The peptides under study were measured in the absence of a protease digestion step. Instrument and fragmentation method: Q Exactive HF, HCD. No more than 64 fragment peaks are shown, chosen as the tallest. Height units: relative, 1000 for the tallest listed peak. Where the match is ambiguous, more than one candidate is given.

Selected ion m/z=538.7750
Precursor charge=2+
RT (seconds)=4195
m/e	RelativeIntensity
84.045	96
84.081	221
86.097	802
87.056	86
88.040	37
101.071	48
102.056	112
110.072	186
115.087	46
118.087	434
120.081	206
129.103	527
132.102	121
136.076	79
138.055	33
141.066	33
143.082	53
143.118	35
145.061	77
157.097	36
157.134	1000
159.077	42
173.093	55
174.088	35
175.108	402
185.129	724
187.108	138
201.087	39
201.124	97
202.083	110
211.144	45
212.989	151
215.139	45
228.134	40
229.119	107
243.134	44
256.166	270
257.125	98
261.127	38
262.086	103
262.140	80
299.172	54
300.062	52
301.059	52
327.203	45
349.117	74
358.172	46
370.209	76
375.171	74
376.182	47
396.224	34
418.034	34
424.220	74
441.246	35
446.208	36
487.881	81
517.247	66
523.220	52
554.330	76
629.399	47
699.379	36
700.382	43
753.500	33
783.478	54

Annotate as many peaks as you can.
[(118.09, "y1"), (175.11, "y2"), (262.14, "y3"), (376.18, "y4"), (523.22, "y5"), (185.13, "b2"), (256.17, "b3"), (327.20, "b4"), (441.25, "b5"), (554.33, "b6"), (157.10, "y2-H2O"), (358.17, "y4-H2O"), (424.22, "b5-NH3"), (157.13, "a2"), (115.09, "internal AA-CO"), (143.08, "internal AA"), (145.06, "internal SG"), (174.09, "internal NS-CO"), (202.08, "internal NS"), (228.13, "internal NL"), (257.13, "internal AAN"), (261.13, "internal LM[+15.9949]"), (262.09, "internal M[+15.9949]N"), (299.17, "internal ANL"), (349.12, "internal M[+15.9949]NS"), (370.21, "internal LAAN"), (375.17, "internal NLM[+15.9949]"), (446.21, "internal ANLM[+15.9949]"), (86.10, "imm(L/I)"), (87.06, "imm(N)")]

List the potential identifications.
ALAANLM[+15.9949]NSGV, 99%

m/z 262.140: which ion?
Assignment for m/z 262.140: y3, i.e. the last 3 residues (SGV), charge 1+.

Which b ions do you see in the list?
b2, b3, b4, b5 and b6.